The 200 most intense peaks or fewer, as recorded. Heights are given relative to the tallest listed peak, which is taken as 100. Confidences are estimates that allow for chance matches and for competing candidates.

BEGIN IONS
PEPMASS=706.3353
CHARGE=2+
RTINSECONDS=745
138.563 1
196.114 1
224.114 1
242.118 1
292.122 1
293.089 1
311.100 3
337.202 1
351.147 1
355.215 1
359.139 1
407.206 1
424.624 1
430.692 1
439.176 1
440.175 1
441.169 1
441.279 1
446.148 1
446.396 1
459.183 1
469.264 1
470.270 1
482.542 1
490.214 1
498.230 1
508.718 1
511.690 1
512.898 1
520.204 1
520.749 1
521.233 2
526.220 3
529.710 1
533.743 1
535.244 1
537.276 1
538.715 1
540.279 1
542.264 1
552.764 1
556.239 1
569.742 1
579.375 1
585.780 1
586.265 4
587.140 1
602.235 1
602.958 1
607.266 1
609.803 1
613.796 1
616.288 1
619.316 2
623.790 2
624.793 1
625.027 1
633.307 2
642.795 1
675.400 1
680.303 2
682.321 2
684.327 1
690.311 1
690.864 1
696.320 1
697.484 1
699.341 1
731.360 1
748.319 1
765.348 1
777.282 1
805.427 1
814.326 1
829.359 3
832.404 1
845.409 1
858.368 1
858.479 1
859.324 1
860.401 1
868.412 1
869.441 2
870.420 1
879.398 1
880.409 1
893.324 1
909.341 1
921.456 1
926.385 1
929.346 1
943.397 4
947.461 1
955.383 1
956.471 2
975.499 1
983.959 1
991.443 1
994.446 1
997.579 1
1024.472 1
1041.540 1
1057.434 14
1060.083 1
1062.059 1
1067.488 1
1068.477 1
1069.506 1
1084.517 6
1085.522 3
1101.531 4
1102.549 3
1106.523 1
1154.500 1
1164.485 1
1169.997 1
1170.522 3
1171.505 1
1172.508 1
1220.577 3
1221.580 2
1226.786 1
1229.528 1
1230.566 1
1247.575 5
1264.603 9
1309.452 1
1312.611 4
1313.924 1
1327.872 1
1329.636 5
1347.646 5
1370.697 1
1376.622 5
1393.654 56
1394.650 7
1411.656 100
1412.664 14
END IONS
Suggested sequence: QLLNNM(+15.99)RSQYE (high)
Modified residues: oxidation on M6
Formula: C58H94N18O21S
Theoretical neutral mass: 1410.6562 Da
Error: -0.1 ppm
Source protein: Keratin, type I cytoskeletal 10 (KRT10, P13645)
Residues: 316-326
Organism: Homo sapiens
Specificity: one end was not made by the enzyme
Residues whose order the peaks leave open: Q1-L2
Annotated peaks:
439.176: y3
440.175: y3 M+1
526.220: y4
542.264: b9-H2O^2
633.307: y10-H2O^2
682.321: y5
765.348: y6-CH4SO
829.359: y6
869.441: b7-NH3
879.398: y7-CH4SO
926.385: y7-NH3
943.397: y7
956.471: b8-NH3
1057.434: y8
1084.517: b9-NH3
1085.522: b9-NH3 M+1
1101.531: b9
1106.523: y9-CH4SO
1170.522: y9
1247.575: b10-NH3
1264.603: b10
1411.656: prec
1412.664: prec M+1

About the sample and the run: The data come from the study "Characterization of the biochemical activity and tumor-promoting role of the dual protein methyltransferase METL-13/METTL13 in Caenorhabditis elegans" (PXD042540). The sample originates from Caenorhabditis elegans. Mixed-stage worm extracts; EEF-1A enriched on strong cation exchange spin columns, gel band (~50 kDa) excised, in-gel chymotrypsin or Glu-C digestion, C18 desalting; nanoLC-MS/MS on Q Exactive or timsTOF Pro. Proteolysis was carried out with Glu-C.